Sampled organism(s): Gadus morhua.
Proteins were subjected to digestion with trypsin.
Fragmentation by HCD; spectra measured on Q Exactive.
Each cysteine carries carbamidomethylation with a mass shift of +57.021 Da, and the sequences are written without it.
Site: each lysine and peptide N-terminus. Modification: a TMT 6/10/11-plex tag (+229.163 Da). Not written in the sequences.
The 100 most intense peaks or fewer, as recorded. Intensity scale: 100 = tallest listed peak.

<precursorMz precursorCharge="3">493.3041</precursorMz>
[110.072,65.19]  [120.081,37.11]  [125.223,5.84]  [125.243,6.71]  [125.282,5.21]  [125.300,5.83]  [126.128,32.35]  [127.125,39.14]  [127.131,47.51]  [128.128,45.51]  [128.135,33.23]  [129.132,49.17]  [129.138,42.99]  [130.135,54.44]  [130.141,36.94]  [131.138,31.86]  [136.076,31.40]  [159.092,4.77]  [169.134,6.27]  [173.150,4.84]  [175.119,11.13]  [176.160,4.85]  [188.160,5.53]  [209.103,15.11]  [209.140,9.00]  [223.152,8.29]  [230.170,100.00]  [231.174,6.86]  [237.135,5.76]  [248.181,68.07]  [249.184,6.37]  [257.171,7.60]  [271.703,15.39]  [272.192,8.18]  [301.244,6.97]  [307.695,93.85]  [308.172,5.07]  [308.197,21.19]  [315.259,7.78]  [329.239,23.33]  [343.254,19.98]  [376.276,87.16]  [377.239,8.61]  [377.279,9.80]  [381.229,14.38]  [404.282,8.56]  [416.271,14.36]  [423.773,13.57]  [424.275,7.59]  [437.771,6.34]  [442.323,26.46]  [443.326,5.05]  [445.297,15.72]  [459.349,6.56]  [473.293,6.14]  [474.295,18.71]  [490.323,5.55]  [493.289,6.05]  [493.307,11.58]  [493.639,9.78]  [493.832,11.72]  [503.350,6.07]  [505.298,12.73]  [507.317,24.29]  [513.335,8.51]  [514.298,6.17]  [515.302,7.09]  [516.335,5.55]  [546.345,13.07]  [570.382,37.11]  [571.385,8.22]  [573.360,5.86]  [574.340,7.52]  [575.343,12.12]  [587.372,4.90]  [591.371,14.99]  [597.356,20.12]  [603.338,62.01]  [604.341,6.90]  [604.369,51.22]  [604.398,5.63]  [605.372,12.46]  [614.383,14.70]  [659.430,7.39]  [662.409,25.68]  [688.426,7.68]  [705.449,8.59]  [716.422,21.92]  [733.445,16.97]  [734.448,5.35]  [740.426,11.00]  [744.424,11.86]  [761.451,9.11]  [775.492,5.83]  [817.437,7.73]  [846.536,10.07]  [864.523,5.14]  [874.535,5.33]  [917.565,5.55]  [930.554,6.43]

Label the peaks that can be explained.
y1 +K at 376.276, y2 +M at 507.317, y3 +P at 604.369, y5 +FL at 864.523, b3 +RLD at 614.383, b3++ at 307.695, b4 +F at 761.451, b4++ at 381.229, b5 +L at 874.535, b5++ at 437.771, b3-NH3 at 597.356, b4-NH3 at 744.424, a5 at 846.536, prec+++ at 493.307, imm. F at 120.081, tag ion at 230.170, reporter at 126.128, reporter at 127.125, reporter at 127.131, reporter at 128.128, reporter at 128.135, reporter at 129.132, reporter at 129.138, reporter at 130.135, reporter at 130.141, reporter at 131.138, tag ion iso1 at 231.174, b3++ iso1 at 308.197, y1 iso1 at 377.279, prec+++ iso1 at 493.639, y3 iso1 at 605.372

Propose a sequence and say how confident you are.
RLDFLPMK, 0.95